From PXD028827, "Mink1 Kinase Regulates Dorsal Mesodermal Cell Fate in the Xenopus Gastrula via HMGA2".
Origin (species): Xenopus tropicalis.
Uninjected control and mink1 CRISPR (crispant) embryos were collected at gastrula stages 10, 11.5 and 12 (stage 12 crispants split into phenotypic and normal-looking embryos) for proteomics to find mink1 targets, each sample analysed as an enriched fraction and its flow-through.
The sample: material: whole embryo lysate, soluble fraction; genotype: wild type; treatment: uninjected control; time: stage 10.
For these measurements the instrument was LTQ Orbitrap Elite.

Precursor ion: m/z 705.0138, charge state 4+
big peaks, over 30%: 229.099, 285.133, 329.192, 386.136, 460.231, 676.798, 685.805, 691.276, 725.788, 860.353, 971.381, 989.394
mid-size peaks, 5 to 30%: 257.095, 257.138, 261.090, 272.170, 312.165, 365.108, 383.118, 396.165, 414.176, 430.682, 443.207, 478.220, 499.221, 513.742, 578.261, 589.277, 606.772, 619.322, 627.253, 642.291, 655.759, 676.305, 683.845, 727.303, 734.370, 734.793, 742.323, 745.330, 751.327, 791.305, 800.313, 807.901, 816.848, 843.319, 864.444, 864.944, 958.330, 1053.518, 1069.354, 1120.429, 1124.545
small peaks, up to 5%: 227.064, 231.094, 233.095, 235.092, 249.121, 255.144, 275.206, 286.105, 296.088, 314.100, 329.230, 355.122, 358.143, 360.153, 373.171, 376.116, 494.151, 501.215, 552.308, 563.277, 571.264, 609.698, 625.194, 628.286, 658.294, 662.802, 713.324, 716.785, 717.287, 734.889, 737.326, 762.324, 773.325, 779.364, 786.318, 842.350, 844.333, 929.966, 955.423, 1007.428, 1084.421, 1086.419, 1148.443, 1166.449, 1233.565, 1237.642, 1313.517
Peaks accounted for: 725.788 (b14-H2O^2+), 329.192 (y3), 860.353 (y8-H3PO4), 460.231 (y4), 989.394 (y9-H3PO4), 285.133 (b2), 685.805 (b14-H3PO4^2+), 691.276 (b13^2+), 589.277 (y5), 676.305 (y6), 745.330 (y7-H3PO4), 257.138 (a2), 272.170 (y2), 642.291 (b13-H3PO4^2+), 791.305 (b15-H2O^2+), 751.327 (b15-H3PO4^2+), 1120.429 (y10-H3PO4), 734.793 (b14^2+), 1069.354 (y9-H2O), 958.330 (y8), 261.090 (internal ME), 578.261 (b11-H3PO4^2+), 606.772 (b12-H3PO4^2+), 627.253 (b11^2+), 655.759 (b12^2+), 430.682 (y8-H3PO4^2+), 513.742 (b10-H3PO4^2+), 396.165 (b3-H2O), 800.313 (b15^2+), 816.848 (b16-H3PO4^2+), 478.220 (b9-H3PO4^2+), 443.207 (y4-NH3), 312.165 (y3-NH3), 414.176 (b3), 255.144 (y2-NH3), 233.095 (internal ME-CO), 376.116 (internal MED), 373.171 (y7-H3PO4^2+), 571.264 (y5-H2O), 658.294 (y6-H2O)
Potential peptides:
- HFESTGRAS[+79.9663]AEGASMMEDS[+79.9663]SEMGPR	0.50
- HFES[+79.9663]TGRASAEGASMMEDS[+79.9663]SEMGPR	0.25
- HFEST[+79.9663]GRASAEGASMMEDS[+79.9663]SEMGPR	0.20